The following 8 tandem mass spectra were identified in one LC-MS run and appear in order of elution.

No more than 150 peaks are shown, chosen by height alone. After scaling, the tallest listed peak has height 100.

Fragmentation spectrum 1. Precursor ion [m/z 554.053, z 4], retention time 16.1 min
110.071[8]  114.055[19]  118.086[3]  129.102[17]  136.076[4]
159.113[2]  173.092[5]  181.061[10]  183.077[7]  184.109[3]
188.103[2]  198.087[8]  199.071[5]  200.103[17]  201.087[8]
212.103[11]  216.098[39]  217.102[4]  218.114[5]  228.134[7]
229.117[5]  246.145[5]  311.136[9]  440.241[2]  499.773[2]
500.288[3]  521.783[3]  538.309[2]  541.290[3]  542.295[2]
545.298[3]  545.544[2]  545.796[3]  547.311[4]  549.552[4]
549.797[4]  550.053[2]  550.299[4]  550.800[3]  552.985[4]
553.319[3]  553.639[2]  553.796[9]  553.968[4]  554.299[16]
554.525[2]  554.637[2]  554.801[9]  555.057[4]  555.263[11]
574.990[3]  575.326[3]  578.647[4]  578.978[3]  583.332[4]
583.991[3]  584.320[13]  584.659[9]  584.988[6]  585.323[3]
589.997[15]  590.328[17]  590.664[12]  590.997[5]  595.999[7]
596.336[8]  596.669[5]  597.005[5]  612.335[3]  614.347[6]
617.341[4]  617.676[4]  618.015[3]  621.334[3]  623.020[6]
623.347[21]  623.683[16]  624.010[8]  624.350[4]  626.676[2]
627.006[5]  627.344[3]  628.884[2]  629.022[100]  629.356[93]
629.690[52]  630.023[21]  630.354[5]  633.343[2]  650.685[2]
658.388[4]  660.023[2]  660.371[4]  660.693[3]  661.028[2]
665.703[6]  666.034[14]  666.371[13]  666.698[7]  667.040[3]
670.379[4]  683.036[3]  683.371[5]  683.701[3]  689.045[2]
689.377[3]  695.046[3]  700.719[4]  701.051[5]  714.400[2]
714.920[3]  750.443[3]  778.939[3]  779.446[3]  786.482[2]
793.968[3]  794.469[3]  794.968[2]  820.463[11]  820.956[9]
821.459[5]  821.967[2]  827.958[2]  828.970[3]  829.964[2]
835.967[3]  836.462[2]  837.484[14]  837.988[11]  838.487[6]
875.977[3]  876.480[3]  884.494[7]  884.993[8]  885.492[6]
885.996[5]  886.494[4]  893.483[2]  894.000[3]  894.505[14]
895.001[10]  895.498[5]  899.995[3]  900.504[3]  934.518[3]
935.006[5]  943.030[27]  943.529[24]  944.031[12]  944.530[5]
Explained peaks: 118.086 [y1 +V] | 246.145 [y2 +Q] | 658.388 [y6] | 786.482 [y7 +K] | 750.443 [y13++] | 793.968 [y14++ +S] | 837.484 [y15++ +S] | 894.505 [y16++ +N] | 943.030 [y17++ +P] | 629.022 [y17+++] | 700.719 [y19+++ +SQ] | 114.055 [b1 +[Acetyl]-A] | 201.087 [b2 +S] | 228.134 [y2-H2O] | 229.117 [y2-NH3] | 828.970 [y15-NH3++] | 934.518 [y17-NH3++] | 183.077 [b2-H2O] | 311.136 [b3-H2O] | 173.092 [a2] | 549.552 [precursor-H2O++++] | 549.797 [precursor-NH3++++] | 629.356 [y17+++ isotope] | 629.690 [y17+++ 2nd isotope] | 630.023 [y17+++ 3rd isotope] | 701.051 [y19+++ isotope] | 794.469 [y14++ isotope] | 794.968 [y14++ 2nd isotope] | 837.988 [y15++ isotope] | 838.487 [y15++ 2nd isotope] | 895.001 [y16++ isotope] | 895.498 [y16++ 2nd isotope] | 943.529 [y17++ isotope] | 944.031 [y17++ 2nd isotope] | 944.530 [y17++ 3rd isotope]
Proposed peptide: [Acetyl]-ASQPNSSAKKKEEKGKNIQV, 99%
PTMs: acetylation on the N-terminus
Theoretical neutral mass: 2212.1812 Da
Order not fixed by the main ion series: A8-E13, G15-I18

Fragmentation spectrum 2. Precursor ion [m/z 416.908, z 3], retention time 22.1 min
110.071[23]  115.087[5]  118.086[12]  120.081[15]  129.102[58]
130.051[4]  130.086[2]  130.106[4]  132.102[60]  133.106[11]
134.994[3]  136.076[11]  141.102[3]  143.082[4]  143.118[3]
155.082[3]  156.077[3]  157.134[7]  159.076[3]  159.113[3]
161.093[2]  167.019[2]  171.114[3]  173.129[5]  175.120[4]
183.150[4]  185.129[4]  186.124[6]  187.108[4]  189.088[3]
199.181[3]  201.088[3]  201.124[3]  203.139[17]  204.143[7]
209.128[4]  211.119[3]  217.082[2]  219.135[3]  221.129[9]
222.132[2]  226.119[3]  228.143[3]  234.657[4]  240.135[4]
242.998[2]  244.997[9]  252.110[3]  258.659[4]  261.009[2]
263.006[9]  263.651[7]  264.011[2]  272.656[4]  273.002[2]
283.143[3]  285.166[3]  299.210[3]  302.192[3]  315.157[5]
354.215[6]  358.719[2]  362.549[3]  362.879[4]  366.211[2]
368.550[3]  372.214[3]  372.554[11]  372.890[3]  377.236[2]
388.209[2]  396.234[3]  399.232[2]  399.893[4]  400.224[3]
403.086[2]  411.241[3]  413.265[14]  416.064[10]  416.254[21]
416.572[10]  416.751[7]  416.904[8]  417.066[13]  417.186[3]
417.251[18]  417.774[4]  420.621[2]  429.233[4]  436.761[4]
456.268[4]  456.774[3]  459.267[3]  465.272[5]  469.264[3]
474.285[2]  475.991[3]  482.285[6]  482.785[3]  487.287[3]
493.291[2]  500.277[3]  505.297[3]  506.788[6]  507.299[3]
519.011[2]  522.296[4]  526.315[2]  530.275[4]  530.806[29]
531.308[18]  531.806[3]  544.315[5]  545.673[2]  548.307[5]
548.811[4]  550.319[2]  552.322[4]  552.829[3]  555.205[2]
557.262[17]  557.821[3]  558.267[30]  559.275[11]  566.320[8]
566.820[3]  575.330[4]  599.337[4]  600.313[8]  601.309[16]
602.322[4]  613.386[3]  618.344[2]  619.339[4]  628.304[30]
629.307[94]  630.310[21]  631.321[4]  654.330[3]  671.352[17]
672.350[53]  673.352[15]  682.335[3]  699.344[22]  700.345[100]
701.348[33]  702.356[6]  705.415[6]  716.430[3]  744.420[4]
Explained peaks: 118.086 [y1 +V] | 219.135 [y2 +T] | 505.297 [y5 +KGT] | 705.415 [y7 +SL] | 228.143 [b2 +RA] | 285.166 [b3 +G] | 413.265 [b4 +K] | 272.656 [b5++ +M] | 744.420 [b7 +SL] | 436.761 [b8++ +K] | 465.272 [b9++ +G] | 566.320 [b11++ +TT] | 201.124 [y2-H2O] | 487.287 [y5-H2O] | 211.119 [b2-NH3] | 396.234 [b4-NH3] | 263.651 [b5-H2O++] | 456.268 [b9-H2O++] | 506.788 [b10-H2O++] | 716.430 [a7] | 456.774 [b9-H2O++ isotope] | 566.820 [b11++ isotope]
Proposed peptide: RAGKMSLKGTTV, 90%
PTMs: none
Theoretical neutral mass: 1247.7020 Da
Order not fixed by the main ion series: R1-A2, S6-L7

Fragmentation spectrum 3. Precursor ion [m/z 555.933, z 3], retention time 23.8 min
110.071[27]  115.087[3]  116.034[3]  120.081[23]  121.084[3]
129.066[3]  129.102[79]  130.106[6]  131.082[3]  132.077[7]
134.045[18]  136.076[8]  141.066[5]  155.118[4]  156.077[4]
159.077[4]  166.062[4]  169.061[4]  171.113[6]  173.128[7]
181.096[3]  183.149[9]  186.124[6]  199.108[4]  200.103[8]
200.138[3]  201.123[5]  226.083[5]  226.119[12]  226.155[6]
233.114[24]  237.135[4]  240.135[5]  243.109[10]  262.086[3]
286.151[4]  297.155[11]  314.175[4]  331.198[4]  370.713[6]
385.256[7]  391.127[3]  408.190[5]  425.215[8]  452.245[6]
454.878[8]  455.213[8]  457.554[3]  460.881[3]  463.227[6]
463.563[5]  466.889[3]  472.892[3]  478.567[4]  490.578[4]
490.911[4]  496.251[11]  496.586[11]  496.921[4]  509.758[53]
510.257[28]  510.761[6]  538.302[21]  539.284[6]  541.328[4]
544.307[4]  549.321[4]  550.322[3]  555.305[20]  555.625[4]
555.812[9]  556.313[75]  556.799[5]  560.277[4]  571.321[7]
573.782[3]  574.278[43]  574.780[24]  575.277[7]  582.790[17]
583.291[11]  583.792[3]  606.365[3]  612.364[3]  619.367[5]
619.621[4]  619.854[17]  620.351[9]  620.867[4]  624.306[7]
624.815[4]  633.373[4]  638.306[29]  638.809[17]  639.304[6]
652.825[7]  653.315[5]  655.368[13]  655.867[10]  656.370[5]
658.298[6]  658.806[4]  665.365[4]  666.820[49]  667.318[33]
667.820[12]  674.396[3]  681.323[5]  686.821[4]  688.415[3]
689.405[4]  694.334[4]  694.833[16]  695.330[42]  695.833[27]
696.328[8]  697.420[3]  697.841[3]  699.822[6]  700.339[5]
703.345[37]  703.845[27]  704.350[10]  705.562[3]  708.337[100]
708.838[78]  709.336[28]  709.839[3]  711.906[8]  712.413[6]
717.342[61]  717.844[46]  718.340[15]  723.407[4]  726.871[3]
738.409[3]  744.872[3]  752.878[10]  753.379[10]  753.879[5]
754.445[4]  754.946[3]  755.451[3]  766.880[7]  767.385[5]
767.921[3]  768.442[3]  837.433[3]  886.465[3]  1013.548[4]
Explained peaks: 134.045 [y1 +D] | 233.114 [y2 +V] | 286.151 [b2 +RE] | 370.713 [b6++] | 452.245 [b7++ +Y] | 509.758 [b8++ +D] | 574.278 [b9++ +E] | 638.306 [b10++ +Q] | 666.820 [b11++ +G] | 717.342 [b12++ +T] | 766.880 [b13++ +V] | 116.034 [y1-H2O] | 708.337 [b12-H2O++] | 136.076 [Y immonium] | 510.257 [b8++ isotope] | 510.761 [b8++ 2nd isotope] | 574.780 [b9++ isotope] | 575.277 [b9++ 2nd isotope] | 638.809 [b10++ isotope] | 667.318 [b11++ isotope] | 667.820 [b11++ 2nd isotope] | 708.838 [b12-H2O++ isotope] | 709.336 [b12-H2O++ 2nd isotope] | 709.839 [b12-H2O++ 3rd isotope] | 717.844 [b12++ isotope] | 718.340 [b12++ 2nd isotope] | 767.385 [b13++ isotope]
Proposed peptide: REQRAVYDEQGTVD, 99%
PTMs: none
Theoretical neutral mass: 1664.7754 Da
Order not fixed by the main ion series: R1-E2, Q3-V6

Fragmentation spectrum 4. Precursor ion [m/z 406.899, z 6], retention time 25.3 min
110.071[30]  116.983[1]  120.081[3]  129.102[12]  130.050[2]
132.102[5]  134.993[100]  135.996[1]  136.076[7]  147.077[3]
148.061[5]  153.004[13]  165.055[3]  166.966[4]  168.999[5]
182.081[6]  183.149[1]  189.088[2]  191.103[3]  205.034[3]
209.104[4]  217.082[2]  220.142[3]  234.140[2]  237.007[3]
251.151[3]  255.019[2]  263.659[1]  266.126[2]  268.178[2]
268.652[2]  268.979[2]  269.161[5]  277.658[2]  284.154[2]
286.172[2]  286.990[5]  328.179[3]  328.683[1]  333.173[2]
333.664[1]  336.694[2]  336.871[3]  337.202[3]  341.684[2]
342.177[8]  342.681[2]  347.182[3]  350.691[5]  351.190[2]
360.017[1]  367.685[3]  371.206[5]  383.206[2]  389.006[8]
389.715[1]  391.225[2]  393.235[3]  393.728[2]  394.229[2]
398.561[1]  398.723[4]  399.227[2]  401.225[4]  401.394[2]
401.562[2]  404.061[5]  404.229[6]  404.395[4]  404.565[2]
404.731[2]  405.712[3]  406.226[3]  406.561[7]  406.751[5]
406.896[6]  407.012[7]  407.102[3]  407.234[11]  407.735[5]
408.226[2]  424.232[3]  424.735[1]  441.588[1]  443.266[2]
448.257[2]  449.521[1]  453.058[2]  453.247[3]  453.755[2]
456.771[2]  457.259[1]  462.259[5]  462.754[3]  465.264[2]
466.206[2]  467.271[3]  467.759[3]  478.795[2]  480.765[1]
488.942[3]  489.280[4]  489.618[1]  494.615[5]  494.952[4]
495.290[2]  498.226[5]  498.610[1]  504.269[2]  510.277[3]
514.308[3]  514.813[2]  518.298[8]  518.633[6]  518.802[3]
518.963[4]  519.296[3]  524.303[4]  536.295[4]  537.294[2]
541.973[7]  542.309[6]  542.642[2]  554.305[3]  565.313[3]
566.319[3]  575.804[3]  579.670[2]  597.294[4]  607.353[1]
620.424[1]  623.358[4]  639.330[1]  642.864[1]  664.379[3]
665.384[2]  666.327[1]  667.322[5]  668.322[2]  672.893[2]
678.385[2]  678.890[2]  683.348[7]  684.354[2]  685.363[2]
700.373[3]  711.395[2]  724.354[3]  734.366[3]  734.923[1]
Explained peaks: 132.102 [y1 +I] | 269.161 [y2 +H] | 383.206 [y3 +N] | 498.226 [y4 +D] | 597.294 [y5 +V] | 734.366 [y6 +H] | 367.685 [y6++] | 424.232 [y7++ +L] | 480.765 [y8++ +I] | 672.893 [y11++ +QKK] | 494.615 [y12+++ +H] | 518.298 [y13+++ +A] | 541.973 [y14+++ +A] | 579.670 [y15+++ +L] | 286.172 [b5++] | 700.373 [b6 +E] | 350.691 [b6++] | 251.151 [y2-H2O] | 536.295 [y9-NH3++] | 664.379 [y11-NH3++] | 268.178 [b2-NH3] | 467.271 [b4-NH3] | 234.140 [b4-NH3++] | 554.305 [b5-NH3] | 277.658 [b5-NH3++] | 683.348 [b6-NH3] | 341.684 [b6-H2O++] | 342.177 [b6-NH3++] | 398.723 [b7-NH3++] | 404.061 [precursor-NH3^6] | 406.896 [precursor^6] | 466.206 [internal HVDN] | 110.071 [H immonium] | 342.681 [b6-NH3++ isotope] | 351.190 [b6++ isotope] | 399.227 [b7-NH3++ isotope] | 404.229 [precursor-NH3^6 isotope] | 404.395 [precursor-NH3^6 2nd isotope] | 404.565 [precursor-NH3^6 3rd isotope] | 424.735 [y7++ isotope] | 494.952 [y12+++ isotope] | 495.290 [y12+++ 2nd isotope] | 518.633 [y13+++ isotope] | 518.963 [y13+++ 2nd isotope] | 519.296 [y13+++ 3rd isotope] | 542.309 [y14+++ isotope] | 542.642 [y14+++ 2nd isotope] | 684.354 [b6-NH3 isotope]
Proposed peptide: KRAQSELAAHQKKILHVDNHI, 99%
PTMs: none
Theoretical neutral mass: 2435.3510 Da
Order not fixed by the main ion series: K1-S5, Q11-K13

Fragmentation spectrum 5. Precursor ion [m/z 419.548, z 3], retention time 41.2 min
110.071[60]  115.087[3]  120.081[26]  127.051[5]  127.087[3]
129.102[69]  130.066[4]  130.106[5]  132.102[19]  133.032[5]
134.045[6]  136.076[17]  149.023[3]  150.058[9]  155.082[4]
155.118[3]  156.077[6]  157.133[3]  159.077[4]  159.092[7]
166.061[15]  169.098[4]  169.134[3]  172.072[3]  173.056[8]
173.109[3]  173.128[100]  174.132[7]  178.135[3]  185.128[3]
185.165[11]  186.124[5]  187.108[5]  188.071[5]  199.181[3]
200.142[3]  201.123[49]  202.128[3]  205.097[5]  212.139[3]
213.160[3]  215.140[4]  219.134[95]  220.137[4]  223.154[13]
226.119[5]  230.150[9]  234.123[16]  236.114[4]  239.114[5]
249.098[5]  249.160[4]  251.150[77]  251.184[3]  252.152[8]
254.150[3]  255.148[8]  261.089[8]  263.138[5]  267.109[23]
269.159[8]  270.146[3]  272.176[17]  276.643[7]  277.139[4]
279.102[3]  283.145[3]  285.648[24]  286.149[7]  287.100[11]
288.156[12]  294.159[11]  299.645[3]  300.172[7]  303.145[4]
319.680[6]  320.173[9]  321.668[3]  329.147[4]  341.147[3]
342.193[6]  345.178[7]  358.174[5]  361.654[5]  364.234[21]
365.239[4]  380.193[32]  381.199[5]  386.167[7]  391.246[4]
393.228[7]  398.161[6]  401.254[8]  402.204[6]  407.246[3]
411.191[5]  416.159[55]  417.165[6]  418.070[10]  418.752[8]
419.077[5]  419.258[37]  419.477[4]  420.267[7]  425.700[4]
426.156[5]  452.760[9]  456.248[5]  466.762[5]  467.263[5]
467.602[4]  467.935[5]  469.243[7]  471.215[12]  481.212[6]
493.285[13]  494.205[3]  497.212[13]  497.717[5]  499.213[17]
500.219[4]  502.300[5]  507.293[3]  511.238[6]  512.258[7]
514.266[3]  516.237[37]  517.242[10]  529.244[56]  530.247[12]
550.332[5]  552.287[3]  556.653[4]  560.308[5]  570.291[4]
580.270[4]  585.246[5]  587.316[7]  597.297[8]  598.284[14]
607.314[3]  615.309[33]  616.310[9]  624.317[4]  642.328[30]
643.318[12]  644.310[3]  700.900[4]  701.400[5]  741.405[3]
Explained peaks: 150.058 [y1 +M] | 279.102 [y2 +E] | 416.159 [y3 +H] | 529.244 [y4 +L] | 642.328 [y5 +L] | 321.668 [y5++] | 230.150 [b2 +TK] | 345.178 [b3 +D] | 516.237 [b5 +GN] | 615.309 [b6 +V] | 261.089 [y2-H2O] | 511.238 [y4-H2O] | 624.317 [y5-H2O] | 212.139 [b2-H2O] | 499.213 [b5-NH3] | 597.297 [b6-H2O] | 598.284 [b6-NH3] | 299.645 [b6-NH3++] | 587.316 [a6] | 287.100 [internal DGN] | 364.234 [internal LLH] | 380.193 [internal LHE] | 386.167 [internal DGNV] | 110.071 [H immonium] | 365.239 [internal LLH isotope] | 381.199 [internal LHE isotope] | 417.165 [y3 isotope] | 500.219 [b5-NH3 isotope] | 517.242 [b5 isotope] | 530.247 [y4 isotope] | 616.310 [b6 isotope]
Proposed peptide: TKDGNVLLHEM, 99%
PTMs: none
Theoretical neutral mass: 1255.6231 Da
Order not fixed by the main ion series: T1-K2, G4-N5

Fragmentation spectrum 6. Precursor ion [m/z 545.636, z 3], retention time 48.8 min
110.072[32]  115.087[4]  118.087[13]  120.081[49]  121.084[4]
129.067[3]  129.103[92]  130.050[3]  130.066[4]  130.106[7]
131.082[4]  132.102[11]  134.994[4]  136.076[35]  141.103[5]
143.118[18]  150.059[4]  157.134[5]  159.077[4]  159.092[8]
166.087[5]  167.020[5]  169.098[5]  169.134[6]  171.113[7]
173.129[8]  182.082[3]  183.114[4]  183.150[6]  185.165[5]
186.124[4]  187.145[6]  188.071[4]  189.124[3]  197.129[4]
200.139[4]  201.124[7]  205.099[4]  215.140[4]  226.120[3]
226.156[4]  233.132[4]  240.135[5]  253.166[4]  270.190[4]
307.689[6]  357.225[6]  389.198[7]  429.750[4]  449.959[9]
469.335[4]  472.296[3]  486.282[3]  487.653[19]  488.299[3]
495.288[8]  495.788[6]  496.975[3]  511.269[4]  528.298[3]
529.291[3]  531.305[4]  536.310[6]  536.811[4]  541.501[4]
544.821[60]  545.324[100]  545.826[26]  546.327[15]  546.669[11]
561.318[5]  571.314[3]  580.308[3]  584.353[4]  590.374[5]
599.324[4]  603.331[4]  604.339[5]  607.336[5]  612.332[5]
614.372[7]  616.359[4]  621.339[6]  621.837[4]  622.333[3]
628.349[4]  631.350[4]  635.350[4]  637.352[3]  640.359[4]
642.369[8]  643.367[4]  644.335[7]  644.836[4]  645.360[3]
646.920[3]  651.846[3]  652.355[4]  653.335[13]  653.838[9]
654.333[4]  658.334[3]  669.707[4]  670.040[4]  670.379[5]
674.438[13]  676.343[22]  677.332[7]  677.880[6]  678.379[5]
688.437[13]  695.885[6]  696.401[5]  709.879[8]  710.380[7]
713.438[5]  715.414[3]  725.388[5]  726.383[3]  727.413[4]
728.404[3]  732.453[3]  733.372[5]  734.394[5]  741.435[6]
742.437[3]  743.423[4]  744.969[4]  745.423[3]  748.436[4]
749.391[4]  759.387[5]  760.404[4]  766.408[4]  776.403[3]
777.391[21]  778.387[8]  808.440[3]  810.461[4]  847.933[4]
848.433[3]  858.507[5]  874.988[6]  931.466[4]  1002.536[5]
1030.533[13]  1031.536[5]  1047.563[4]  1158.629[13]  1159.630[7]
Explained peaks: 118.087 [y1 +V] | 858.507 [y8] | 270.190 [b2 +LR] | 561.318 [b4 +YQ] | 676.343 [b5 +D] | 777.391 [b6 +T] | 389.198 [b6++] | 931.466 [b8 +PG] | 1030.533 [b9 +V] | 1158.629 [b10 +K] | 653.335 [b11++ +M[Oxidation]] | 709.879 [b12++ +I] | 253.166 [b2-NH3] | 658.334 [b5-H2O] | 759.387 [b6-H2O] | 644.335 [b11-H2O++] | 749.391 [a6] | 1002.536 [a9] | 642.369 [internal PGVKM[Oxidation]I] | 136.076 [Y immonium] | 643.367 [internal PGVKM[Oxidation]I isotope] | 644.836 [b11-H2O++ isotope] | 653.838 [b11++ isotope] | 654.333 [b11++ 2nd isotope] | 710.380 [b12++ isotope] | 778.387 [b6 isotope] | 1031.536 [b9 isotope] | 1159.630 [b10 isotope]
Proposed peptide: LRYQDTPGVKM[Oxidation]IVV, 99%
PTMs: oxidation on M11
Theoretical neutral mass: 1633.8862 Da
Order not fixed by the main ion series: L1-R2, Y3-Q4, P7-G8

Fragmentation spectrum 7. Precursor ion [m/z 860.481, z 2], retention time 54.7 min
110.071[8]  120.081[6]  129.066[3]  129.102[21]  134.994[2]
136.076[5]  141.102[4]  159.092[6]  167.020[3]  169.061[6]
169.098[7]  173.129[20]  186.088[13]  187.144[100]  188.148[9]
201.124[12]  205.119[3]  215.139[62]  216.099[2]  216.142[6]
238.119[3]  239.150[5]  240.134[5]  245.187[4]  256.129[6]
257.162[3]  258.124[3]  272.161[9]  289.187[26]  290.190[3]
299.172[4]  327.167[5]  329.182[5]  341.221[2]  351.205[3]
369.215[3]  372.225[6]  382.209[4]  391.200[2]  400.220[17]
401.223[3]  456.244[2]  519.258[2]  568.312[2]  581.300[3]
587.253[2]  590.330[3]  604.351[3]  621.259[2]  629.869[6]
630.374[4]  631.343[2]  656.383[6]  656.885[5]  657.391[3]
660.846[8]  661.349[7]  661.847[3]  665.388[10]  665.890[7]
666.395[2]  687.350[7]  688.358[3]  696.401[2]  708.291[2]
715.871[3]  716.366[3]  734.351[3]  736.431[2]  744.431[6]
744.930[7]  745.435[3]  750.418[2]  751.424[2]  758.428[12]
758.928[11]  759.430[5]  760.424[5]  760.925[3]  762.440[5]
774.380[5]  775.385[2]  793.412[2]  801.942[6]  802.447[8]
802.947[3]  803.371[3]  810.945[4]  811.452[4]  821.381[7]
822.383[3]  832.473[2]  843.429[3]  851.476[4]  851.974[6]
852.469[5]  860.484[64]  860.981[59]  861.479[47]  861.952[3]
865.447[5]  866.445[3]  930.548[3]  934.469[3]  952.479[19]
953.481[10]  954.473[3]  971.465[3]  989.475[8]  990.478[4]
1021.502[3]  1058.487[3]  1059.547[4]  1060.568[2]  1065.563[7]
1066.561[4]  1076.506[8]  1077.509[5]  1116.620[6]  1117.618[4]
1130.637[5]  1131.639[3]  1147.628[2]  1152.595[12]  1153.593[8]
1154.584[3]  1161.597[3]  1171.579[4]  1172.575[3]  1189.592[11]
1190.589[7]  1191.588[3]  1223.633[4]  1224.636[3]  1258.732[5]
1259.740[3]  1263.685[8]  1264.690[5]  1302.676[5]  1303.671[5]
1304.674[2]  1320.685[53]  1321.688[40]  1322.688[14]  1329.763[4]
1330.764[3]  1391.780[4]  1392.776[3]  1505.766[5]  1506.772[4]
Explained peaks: 205.119 [y2 +SV] | 391.200 [y3 +W] | 590.330 [y5 +KA] | 930.548 [y8 +RAL] | 1116.620 [y10 +GE] | 1263.685 [y11 +F] | 1391.780 [y12 +K] | 696.401 [y12++] | 760.424 [y13++ +Q] | 201.124 [b2 +SI] | 329.182 [b3 +Q] | 604.351 [b5 +KF] | 1130.637 [b10] | 1258.732 [b11 +K] | 629.869 [b11++] | 1329.763 [b12 +A] | 665.388 [b12++] | 758.428 [b13++ +W] | 801.942 [b14++ +S] | 656.383 [b12-H2O++] | 173.129 [a2] | 851.476 [precursor-H2O++] | 851.974 [precursor-NH3++] | 860.484 [precursor++] | 120.081 [F immonium] | 159.092 [W immonium] | 630.374 [b11++ isotope] | 656.885 [b12-H2O++ isotope] | 657.391 [b12-H2O++ 2nd isotope] | 665.890 [b12++ isotope] | 666.395 [b12++ 2nd isotope] | 758.928 [b13++ isotope] | 759.430 [b13++ 2nd isotope] | 760.925 [y13++ isotope] | 802.447 [b14++ isotope] | 802.947 [b14++ 2nd isotope] | 852.469 [precursor-NH3++ isotope] | 860.981 [precursor++ isotope] | 861.479 [precursor++ 2nd isotope] | 1117.618 [y10 isotope] | 1131.639 [b10 isotope] | 1259.740 [b11 isotope] | 1264.690 [y11 isotope] | 1330.764 [b12 isotope] | 1392.776 [y12 isotope]
Proposed peptide: SIQKFGERALKAWSV, 99%
PTMs: none
Theoretical neutral mass: 1718.9468 Da
Order not fixed by the main ion series: S1-I2, G6-E7, R8-L10

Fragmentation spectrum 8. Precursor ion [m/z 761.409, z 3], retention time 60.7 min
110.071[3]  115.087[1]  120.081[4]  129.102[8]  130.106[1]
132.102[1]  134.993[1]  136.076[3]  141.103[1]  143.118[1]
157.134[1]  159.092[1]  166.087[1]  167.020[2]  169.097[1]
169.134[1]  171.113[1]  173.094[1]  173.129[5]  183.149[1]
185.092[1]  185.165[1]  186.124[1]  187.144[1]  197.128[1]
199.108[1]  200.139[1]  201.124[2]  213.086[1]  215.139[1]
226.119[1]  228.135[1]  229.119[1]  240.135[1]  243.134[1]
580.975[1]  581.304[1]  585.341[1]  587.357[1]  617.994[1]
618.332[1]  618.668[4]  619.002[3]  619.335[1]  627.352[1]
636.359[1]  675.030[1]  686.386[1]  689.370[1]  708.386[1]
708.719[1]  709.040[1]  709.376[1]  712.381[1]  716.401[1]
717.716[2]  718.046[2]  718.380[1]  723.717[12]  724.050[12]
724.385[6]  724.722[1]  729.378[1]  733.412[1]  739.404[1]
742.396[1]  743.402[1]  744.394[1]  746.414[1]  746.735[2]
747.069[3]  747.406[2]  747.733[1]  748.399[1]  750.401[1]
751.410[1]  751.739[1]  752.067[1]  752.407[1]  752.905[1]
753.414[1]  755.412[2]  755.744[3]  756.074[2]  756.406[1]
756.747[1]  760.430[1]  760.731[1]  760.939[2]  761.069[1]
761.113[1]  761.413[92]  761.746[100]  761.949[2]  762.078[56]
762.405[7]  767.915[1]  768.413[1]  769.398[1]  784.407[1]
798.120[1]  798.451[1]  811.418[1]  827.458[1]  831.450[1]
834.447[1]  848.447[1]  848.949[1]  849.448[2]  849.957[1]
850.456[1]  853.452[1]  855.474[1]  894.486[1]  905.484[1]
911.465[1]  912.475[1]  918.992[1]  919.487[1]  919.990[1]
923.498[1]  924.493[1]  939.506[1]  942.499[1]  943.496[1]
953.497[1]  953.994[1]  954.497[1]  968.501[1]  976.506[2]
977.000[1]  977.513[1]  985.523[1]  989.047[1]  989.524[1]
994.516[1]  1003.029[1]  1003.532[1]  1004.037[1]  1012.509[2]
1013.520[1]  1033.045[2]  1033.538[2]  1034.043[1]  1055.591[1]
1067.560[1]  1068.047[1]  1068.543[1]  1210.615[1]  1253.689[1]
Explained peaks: 132.102 [y1 +L] | 587.357 [y5] | 716.401 [y6 +E] | 686.386 [y12++] | 767.915 [y13++ +Y] | 849.448 [y14++ +Y] | 201.124 [b2 +SI] | 585.341 [b5 +LDR] | 748.399 [b6 +Y] | 911.465 [b7 +Y] | 1012.509 [b8 +T] | 1210.615 [b10 +PT] | 848.447 [b14++] | 243.134 [y2-H2O] | 855.474 [y7-NH3] | 942.499 [y8-NH3] | 1055.591 [y9-NH3] | 1253.689 [y11-NH3] | 627.352 [y11-NH3++] | 918.992 [y15-NH3++] | 976.506 [y16-NH3++] | 1033.045 [y17-NH3++] | 953.497 [b16-NH3++] | 1003.029 [b17-NH3++] | 1067.560 [b18-NH3++] | 173.129 [a2] | 755.412 [precursor-H2O+++] | 761.413 [precursor+++] | 136.076 [Y immonium] | 755.744 [precursor-H2O+++ isotope] | 756.074 [precursor-H2O+++ 2nd isotope] | 756.406 [precursor-H2O+++ 3rd isotope] | 761.746 [precursor+++ isotope] | 762.078 [precursor+++ 2nd isotope] | 768.413 [y13++ isotope] | 848.949 [b14++ isotope] | 849.957 [y14++ isotope] | 850.456 [y14++ 2nd isotope] | 912.475 [b7 isotope] | 919.487 [y15-NH3++ isotope] | 919.990 [y15-NH3++ 2nd isotope] | 943.496 [y8-NH3 isotope] | 953.994 [b16-NH3++ isotope] | 954.497 [b16-NH3++ 2nd isotope] | 977.000 [y16-NH3++ isotope] | 1003.532 [b17-NH3++ isotope] | 1004.037 [b17-NH3++ 2nd isotope] | 1013.520 [b8 isotope] | 1033.538 [y17-NH3++ isotope] | 1034.043 [y17-NH3++ 2nd isotope]
Proposed peptide: SILDRYYTPTISRERAVEL, 99%
PTMs: none
Theoretical neutral mass: 2281.2066 Da
Order not fixed by the main ion series: S1-I2, L3-R5, P9-T10, I11-R13, R15-E18

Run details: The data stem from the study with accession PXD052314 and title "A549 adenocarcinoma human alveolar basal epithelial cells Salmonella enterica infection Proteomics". Species listed for the study: Escherichia coli and Homo sapiens. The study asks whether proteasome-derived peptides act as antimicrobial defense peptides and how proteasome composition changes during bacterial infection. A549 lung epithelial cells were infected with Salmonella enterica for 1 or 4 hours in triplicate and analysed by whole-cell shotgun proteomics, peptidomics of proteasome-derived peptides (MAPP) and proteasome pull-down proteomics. Sample details: strain: A549; material: cells. Undigested sample; no protease applied. Run on Orbitrap Exploris 480, fragmented with HCD.